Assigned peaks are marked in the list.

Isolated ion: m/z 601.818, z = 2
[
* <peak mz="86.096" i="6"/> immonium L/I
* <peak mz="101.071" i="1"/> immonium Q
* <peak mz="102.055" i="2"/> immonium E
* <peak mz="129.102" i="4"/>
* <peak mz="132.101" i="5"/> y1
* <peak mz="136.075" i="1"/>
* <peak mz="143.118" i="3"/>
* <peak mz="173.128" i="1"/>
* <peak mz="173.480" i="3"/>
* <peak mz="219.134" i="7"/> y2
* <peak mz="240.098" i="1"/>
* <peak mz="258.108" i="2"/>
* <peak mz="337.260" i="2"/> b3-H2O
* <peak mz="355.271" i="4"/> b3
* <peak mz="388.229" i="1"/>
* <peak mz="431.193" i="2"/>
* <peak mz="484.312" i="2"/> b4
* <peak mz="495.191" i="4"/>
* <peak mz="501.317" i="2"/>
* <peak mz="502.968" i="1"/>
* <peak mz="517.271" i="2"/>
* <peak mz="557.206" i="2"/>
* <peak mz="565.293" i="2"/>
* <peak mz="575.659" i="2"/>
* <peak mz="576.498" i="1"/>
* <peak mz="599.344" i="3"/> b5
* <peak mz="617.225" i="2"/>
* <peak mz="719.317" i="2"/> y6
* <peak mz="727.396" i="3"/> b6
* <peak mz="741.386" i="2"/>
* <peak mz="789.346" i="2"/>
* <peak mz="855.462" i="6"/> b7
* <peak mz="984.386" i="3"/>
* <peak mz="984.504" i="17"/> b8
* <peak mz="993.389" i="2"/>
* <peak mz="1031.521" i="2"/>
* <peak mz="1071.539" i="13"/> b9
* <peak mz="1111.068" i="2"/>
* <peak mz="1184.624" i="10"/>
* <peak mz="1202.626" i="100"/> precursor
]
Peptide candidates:
1) KIIEDQQESL (confidence 99%)
Formula: C51H87N13O20 | From protein: Lupus La protein (SSB, P05455) | Residues: 317-326 | Protein's organism: Homo sapiens | Stretches of unproven order: K1-I3

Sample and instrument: The sample is from Homo sapiens. Conditions of this sample: run type: fraction series; strain: SK-N-MC expressing HLA-A*02:01; material: cells; health: Ewing sarcoma; treatment: untreated; extract: HLA class I peptides (bb7.2 immunoprecipitation); fraction: 4. The peptides went into the measurement without being digested by a protease. Acquisition instrument: Orbitrap Fusion.